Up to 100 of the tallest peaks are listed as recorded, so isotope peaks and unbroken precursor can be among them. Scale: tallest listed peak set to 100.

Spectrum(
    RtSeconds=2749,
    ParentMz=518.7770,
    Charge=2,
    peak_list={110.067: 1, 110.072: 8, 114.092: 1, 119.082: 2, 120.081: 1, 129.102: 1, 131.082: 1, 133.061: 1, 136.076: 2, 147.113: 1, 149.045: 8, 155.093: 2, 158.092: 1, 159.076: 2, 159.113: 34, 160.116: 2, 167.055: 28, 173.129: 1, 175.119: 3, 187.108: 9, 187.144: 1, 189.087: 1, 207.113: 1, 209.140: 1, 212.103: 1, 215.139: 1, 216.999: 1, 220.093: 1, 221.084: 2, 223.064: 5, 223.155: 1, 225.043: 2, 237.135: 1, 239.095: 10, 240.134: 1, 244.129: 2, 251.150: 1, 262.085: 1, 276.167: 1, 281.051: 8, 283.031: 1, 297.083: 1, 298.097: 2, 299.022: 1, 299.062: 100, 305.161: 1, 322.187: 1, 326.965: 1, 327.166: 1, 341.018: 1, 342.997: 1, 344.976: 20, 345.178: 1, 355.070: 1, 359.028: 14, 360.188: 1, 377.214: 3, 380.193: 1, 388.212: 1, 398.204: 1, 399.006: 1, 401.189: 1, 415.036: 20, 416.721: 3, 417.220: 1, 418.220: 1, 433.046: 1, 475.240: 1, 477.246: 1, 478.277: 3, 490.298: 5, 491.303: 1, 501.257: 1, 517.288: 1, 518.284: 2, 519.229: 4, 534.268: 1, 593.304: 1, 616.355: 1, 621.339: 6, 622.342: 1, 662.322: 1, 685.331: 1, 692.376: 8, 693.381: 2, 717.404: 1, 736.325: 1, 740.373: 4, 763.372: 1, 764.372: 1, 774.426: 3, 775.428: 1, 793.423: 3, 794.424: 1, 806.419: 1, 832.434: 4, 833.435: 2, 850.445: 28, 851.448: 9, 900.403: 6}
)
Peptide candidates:
* SVGTAMLTTR	almost certain, 99%
Modifications: none
Precursor error: +1.1 ppm
Share of listed intensity explained: 31%
Order not shown by the fragments: S1-V2
Peak labels: y1-NH3 158.09, a2 159.11, a2 iso1 160.12, y1 175.12, b2 187.11, b3 244.13, y2 276.17, b4-H2O 327.17, b4 345.18, y3-NH3 360.19, y3 377.21, y7-H2O++ 388.21, b5-H2O 398.20, y8-H2O++ 416.72, y8-H2O++ iso1 417.22, y4 490.30, y4 iso1 491.30, y5 621.34, y5 iso1 622.34, y6 692.38, y6 iso1 693.38, y7 793.42, y7 iso1 794.42, y8-H2O 832.43, y8-H2O iso1 833.44, y8 850.45, y8 iso1 851.45
Apparently also in the isolation window: HC[Carbamidomethyl]FDGVFR, charge 2, m/z 519.24; its peaks: b2 298.10, y2 322.19, y4 478.28, y5 593.30, y6 740.37, y7 900.40

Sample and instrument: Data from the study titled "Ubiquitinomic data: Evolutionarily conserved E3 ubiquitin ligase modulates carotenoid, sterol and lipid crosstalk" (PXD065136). Taxon: Phaffia rhodozyma. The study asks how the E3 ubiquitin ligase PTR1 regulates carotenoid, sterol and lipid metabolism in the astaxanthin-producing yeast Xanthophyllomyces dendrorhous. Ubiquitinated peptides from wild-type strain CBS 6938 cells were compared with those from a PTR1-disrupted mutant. Proteins were extracted from 12 h cultures in urea buffer, alkylated with iodoacetamide, digested with trypsin and desalted on C18. K-ε-GG peptides were enriched by antibody. Analysis used nanoLC C18 on a Q Exactive HF-X in positive mode, DDA top20 with HCD. Conditions of this sample: strain: CBS 6938; genotype: wild type; material: cells; time: 12 h culture; extract: K-ε-GG ubiquitin remnant peptide enrichment. The sample was digested using trypsin. Peptides were fragmented with HCD and the spectra were recorded on Q Exactive HF-X.